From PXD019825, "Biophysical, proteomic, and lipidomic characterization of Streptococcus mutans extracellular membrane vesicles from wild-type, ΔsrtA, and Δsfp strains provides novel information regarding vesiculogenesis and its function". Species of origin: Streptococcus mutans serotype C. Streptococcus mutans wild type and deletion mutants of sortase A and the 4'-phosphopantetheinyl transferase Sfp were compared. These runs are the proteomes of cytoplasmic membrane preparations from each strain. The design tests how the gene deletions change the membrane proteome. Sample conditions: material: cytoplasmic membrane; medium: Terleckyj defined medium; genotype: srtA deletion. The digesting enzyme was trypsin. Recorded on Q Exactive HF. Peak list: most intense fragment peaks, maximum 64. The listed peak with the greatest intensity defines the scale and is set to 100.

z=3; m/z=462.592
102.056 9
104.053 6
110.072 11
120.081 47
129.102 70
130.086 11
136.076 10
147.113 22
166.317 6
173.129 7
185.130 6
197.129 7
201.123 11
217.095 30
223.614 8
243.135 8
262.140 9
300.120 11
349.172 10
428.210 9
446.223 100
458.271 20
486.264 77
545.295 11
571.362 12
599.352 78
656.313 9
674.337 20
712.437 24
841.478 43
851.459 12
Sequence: RLSELLEVPSDK, probability 99%
Modifications: none | Elemental formula: C60H104N16O21 | Explained intensity: 79% | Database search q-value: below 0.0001 | From protein: ABC transporter ATP-binding protein (IGS65_002910, A0AAX1K4M4) | Position in protein: 119-130 | Protein's organism: Streptococcus mutans | Observed mass: 1384.754 Da
Matched peaks:
102.056 9 [E immonium]
104.053 6 [?]
110.072 11 [?]
120.081 47 [?]
129.102 70 [y1-H2O]
130.086 11 [y1-NH3]
136.076 10 [?]
147.113 22 [y1]
166.317 6 [?]
173.129 7 [int. LS-CO]
185.130 6 [?]
197.129 7 [int. VP]
201.123 11 [int. LS]
217.095 30 [?]
223.614 8 [y4 2+]
243.135 8 [int. EL]
262.140 9 [y2]
300.120 11 [int. PSD]
349.172 10 [y3]
428.210 9 [y4-H2O]
446.223 100 [y4]
458.271 20 [a4]
486.264 77 [b4]
545.295 11 [y5]
571.362 12 [?]
599.352 78 [b5]
656.313 9 [?]
674.337 20 [y6]
712.437 24 [b6]
841.478 43 [b7]
851.459 12 [?]